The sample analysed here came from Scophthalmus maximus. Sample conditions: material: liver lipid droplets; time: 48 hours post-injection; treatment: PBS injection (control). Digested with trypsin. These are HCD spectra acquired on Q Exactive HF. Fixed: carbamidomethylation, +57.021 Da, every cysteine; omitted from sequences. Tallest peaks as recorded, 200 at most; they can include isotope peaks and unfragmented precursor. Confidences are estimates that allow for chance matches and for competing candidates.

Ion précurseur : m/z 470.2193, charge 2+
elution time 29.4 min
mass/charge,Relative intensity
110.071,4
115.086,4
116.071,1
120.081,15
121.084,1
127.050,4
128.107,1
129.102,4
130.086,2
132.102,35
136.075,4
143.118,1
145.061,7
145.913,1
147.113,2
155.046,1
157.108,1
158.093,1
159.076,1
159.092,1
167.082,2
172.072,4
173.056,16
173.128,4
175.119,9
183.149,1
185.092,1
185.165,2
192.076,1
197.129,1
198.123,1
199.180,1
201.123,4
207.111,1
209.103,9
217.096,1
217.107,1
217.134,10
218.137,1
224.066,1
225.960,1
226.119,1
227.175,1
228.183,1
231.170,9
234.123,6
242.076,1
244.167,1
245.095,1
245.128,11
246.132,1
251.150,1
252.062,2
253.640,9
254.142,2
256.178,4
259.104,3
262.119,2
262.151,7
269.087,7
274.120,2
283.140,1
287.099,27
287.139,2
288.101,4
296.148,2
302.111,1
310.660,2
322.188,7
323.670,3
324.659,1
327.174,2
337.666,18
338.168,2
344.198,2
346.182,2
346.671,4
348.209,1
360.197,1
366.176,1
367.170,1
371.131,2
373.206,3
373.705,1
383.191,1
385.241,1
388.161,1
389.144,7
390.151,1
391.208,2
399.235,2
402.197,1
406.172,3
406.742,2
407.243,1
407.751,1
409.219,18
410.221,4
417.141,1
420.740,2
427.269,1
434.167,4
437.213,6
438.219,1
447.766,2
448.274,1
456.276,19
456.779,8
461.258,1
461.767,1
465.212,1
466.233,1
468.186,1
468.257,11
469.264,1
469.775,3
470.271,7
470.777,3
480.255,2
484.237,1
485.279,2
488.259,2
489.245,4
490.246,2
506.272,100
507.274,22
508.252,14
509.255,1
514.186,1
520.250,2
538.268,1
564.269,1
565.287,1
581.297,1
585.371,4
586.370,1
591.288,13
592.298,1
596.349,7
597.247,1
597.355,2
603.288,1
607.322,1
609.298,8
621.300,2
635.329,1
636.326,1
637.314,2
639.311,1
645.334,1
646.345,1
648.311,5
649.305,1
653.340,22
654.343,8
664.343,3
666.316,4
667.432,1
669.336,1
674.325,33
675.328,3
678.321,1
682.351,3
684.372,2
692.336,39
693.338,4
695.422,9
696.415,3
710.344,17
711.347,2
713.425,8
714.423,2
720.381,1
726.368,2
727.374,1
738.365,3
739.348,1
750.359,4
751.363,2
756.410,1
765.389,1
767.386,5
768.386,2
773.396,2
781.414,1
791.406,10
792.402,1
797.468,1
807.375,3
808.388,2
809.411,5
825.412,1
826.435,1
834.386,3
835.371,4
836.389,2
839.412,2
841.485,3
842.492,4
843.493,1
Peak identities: 506.272 (y4) | 287.099 (b3) | 653.340 (y5) | 507.274 (y4 M+1) | 409.219 (y3) | 173.056 (b2) | 120.081 (imm F) | 245.128 (y2-NH3) | 175.119 (y1) | 253.640 (y4++) | 654.343 (y5 M+1) | 262.151 (y2) | 269.087 (b3-H2O) | 145.061 (a2) | 767.386 (y6) | 410.221 (y3 M+1) | 489.245 (y4-NH3) | 750.359 (y6-NH3) | 434.167 (b4) | 288.101 (b3 M+1) | 406.172 (a4) | 807.375 (y7-NH3) | 259.104 (a3) | 254.142 (y4++ M+1) | 751.363 (y6-NH3 M+1) | 490.246 (y4-NH3 M+1) | 327.174 (y5++) | 488.259 (y4-H2O) | 768.386 (y6 M+1) | 391.208 (y3-H2O) | 158.093 (y1-NH3) | 417.141 (b4-NH3) | 246.132 (y2-NH3 M+1) | 635.329 (y5-H2O) | 121.084 (imm F M+1) | 155.046 (b2-H2O) | 157.108 (y1-H2O)
Sequence: DGNFPFSR 99%
Modifications: none; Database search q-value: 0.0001; Neutral mass: 938.424 Da; Residues the ladder does not order: D1-G2